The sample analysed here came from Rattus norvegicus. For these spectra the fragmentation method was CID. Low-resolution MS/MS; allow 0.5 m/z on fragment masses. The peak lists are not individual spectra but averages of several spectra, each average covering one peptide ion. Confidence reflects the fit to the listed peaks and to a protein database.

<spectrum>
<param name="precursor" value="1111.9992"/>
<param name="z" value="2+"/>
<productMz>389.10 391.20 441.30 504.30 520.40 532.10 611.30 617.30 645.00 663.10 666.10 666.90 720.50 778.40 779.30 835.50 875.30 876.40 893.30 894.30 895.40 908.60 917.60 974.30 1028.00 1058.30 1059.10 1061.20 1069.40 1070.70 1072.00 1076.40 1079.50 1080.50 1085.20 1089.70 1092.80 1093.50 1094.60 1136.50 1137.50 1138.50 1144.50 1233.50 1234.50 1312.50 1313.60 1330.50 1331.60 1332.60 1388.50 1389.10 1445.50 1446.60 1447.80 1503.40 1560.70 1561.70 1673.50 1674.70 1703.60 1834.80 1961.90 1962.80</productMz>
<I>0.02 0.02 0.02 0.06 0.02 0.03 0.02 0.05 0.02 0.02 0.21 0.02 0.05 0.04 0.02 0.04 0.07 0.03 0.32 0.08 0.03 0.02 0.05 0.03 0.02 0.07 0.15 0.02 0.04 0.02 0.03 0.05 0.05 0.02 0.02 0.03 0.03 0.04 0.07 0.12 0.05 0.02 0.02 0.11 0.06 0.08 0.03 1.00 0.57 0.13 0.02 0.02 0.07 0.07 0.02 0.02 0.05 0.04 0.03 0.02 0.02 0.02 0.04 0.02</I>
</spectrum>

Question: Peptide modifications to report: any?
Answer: Affirmative: carbamidomethylation on C4.

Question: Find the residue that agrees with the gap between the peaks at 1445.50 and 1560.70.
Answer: The spacing comes out at 115.20. That corresponds to aspartate (D), residue mass 115.03.

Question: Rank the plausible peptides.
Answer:
1. EFLC[Carbamidomethyl]LDDPPGPFDSLEESR, 99%

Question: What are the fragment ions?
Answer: 1330.50 (y12), 1331.60 (y12 isotope), 893.30 (b7), 666.10 (y12^2+), 1136.50 (y10), 1233.50 (y11), 1312.50 (y12-18), 894.30 (b7 isotope), 1445.50 (y13), 1446.60 (y13 isotope), 875.30 (b7-18), 1234.50 (y11 isotope), 1560.70 (y14), 1137.50 (y10 isotope), 1079.50 (y9), 720.50 (y6), 917.60 (y16^2+), 617.30 (y11^2+), 778.40 (b6), 1561.70 (y14 isotope), 1961.90 (b17), 835.50 (y7), 1069.40 (b9-18), 532.10 (b4-18), 876.40 (b7-18 isotope), 663.10 (b5), 520.40 (y4), 391.20 (y3), 1080.50 (y9 isotope), 1388.50 (b12), 1962.80 (b17 isotope), 779.30 (b6 isotope), 1144.50 (b10), 1703.60 (b15)

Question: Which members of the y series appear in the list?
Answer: y3, y4, y6, y7, y9, y10, y11, y12, y13, y14 and y16.

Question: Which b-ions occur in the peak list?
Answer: b5, b6, b7, b10, b12, b15 and b17.

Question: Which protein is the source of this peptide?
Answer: Sorting nexin-16 (Snx16, P57769), residues 209 to 227.

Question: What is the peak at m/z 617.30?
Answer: The peak at m/z 617.30 is y11^2+: the last 11 residues (PGPFDSLEESR), charge 2+.